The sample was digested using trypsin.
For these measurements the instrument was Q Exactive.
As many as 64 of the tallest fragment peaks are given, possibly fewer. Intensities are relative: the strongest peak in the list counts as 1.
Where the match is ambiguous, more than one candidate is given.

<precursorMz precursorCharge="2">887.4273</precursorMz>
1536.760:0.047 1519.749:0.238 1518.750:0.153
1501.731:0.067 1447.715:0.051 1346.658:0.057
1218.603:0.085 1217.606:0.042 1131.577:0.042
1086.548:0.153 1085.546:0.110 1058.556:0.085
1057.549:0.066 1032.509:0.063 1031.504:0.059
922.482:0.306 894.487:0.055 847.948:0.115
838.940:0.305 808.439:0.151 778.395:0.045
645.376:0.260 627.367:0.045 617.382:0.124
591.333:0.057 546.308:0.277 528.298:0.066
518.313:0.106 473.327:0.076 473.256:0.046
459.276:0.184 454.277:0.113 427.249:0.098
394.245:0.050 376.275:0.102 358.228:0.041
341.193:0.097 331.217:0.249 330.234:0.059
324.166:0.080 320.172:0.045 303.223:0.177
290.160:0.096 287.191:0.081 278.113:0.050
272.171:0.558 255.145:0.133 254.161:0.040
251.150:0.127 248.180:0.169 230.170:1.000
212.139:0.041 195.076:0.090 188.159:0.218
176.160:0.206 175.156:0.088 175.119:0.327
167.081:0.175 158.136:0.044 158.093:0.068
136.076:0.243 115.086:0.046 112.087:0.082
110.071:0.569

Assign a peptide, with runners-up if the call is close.
[+229.1629]-TQSVYNYHLS[+79.9663]PR (prob. 0.99)

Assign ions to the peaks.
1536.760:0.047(?) 1519.749:0.238(?) 1518.750:0.153(?)
1501.731:0.067(?) 1447.715:0.051(?) 1346.658:0.057(?)
1218.603:0.085(?) 1217.606:0.042(y10-H3PO4) 1131.577:0.042(?)
1086.548:0.153(?) 1085.546:0.110(b7) 1058.556:0.085(a7 iso1)
1057.549:0.066(a7) 1032.509:0.063(y8-H3PO4 iso1) 1031.504:0.059(y8-H3PO4)
922.482:0.306(b6) 894.487:0.055(a6) 847.948:0.115(?)
838.940:0.305(?) 808.439:0.151(b5) 778.395:0.045(?)
645.376:0.260(b4) 627.367:0.045(b4-H2O) 617.382:0.124(a4)
591.333:0.057(y5-H3PO4) 546.308:0.277(b3) 528.298:0.066(b3-H2O)
518.313:0.106(a3) 473.327:0.076(?) 473.256:0.046(?)
459.276:0.184(b2) 454.277:0.113(y4-H3PO4) 427.249:0.098(?)
394.245:0.050(?) 376.275:0.102(?) 358.228:0.041(?)
341.193:0.097(y3-H3PO4) 331.217:0.249(b1) 330.234:0.059(?)
324.166:0.080(?) 320.172:0.045(?) 303.223:0.177(a1)
290.160:0.096(?) 287.191:0.081(?) 278.113:0.050(internal-YN)
272.171:0.558(y2) 255.145:0.133(y2-NH3) 254.161:0.040(y2-H2O)
251.150:0.127(internal-HL) 248.180:0.169(?) 230.170:1.000(tag ion)
212.139:0.041(?) 195.076:0.090(?) 188.159:0.218(?)
176.160:0.206(?) 175.156:0.088(?) 175.119:0.327(y1)
167.081:0.175(?) 158.136:0.044(?) 158.093:0.068(y1-NH3)
136.076:0.243(imm Y) 115.086:0.046(?) 112.087:0.082(imm R-NH3)
110.071:0.569(imm H)

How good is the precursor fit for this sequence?
The mass error is -2.8 ppm, as the calculated m/z is 887.4298.

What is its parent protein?
ETS domain-containing transcription factor ERF (ERF, P50548), residues 318 to 329.

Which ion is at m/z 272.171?
Peak m/z 272.171 -> y2: the last 2 residues (PR), charge 1+.

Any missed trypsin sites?
No, none.